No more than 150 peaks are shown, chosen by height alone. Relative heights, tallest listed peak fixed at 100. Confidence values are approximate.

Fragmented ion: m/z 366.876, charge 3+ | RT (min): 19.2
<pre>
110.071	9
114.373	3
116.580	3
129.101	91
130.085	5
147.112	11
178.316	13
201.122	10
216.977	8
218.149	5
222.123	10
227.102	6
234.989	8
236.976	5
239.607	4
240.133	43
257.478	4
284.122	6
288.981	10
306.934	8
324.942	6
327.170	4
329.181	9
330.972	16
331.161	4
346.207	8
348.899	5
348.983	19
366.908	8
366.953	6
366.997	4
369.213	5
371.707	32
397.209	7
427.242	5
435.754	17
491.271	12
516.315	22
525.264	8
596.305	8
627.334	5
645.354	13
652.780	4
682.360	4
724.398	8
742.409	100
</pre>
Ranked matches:
1) VEKPEGLQAK - 0.99
Calculated monoisotopic mass: 1097.6081 Da
Share of listed intensity explained: 64%
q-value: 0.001
Neutral mass: 1097.606 Da
Stretches of unproven order: V1-E2, G6-L7
Labelled peaks:
y1-18: 129.101
y1-17: 130.085
y1: 147.112
a2: 201.122
y2: 218.149
int(PE): 227.102
int(PEG): 284.122
y3-17: 329.181
y3: 346.207
y7^2: 371.707
int(PEGL): 397.209
y8-17^2: 427.242
y8^2: 435.754
y9-18^2: 491.271
y5: 516.315
int(PEGLQ): 525.264
int(PEGLQA): 596.305
y6: 645.354
y7-18: 724.398
y7: 742.409

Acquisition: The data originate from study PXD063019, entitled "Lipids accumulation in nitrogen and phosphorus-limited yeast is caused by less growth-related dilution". The study's record names Yarrowia lipolytica and Rhodotorula toruloides. For digestion, trypsin was used. Peptide fragmentation: HCD.